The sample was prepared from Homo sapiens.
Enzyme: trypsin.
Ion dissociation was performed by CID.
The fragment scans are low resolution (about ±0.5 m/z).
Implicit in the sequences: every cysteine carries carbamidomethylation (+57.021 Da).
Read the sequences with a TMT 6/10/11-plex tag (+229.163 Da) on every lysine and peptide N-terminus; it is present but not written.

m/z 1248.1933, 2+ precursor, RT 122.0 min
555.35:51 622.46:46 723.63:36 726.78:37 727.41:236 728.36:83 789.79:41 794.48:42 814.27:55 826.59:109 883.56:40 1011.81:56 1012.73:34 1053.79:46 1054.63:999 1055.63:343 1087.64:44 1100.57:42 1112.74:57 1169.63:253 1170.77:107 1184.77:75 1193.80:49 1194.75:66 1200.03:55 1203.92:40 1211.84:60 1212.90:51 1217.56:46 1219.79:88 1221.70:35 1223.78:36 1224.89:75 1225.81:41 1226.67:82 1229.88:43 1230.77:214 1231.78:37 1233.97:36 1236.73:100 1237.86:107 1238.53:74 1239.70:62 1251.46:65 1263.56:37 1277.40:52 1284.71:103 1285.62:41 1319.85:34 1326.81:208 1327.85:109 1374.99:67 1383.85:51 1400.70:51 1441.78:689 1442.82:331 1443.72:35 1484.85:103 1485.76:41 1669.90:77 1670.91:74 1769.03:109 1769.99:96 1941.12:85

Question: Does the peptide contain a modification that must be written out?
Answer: No modifications to list.

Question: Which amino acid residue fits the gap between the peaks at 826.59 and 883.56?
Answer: The separation is 56.97, consistent with glycine (G) at residue mass 57.02.

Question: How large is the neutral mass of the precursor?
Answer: The value is 2494.372 Da, the product of (m/z − 1.00728) and 2.

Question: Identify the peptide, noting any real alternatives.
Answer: ILVGDVGQTVDDPYATFVK
Estimated probability: 99%

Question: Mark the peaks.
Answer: y3 (622.46), y4 (723.63), y5 (794.48), y7 (1054.63), y8 (1169.63), y9 (1284.71), y10 (1383.85), y11 (1484.85), y13 (1669.90), y14 (1769.03), y16 (1941.12), b3 (555.35), b5 (727.41), b6 (826.59), b7 (883.56), b9 (1112.74), b10 (1211.84), b11 (1326.81), b12 (1441.78), b10-H2O (1193.80), b10-NH3 (1194.75), b5 isotope (728.36), y7 isotope (1055.63), y8 isotope (1170.77), b10 isotope (1212.90), y9 isotope (1285.62), b11 isotope (1327.85), b12 isotope (1442.82), y11 isotope (1485.76), y13 isotope (1670.91), y14 isotope (1769.99)

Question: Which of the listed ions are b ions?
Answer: b3, b5, b6, b7, b9, b10, b11 and b12.

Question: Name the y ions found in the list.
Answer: y3, y4, y5, y7, y8, y9, y10, y11, y13, y14 and y16.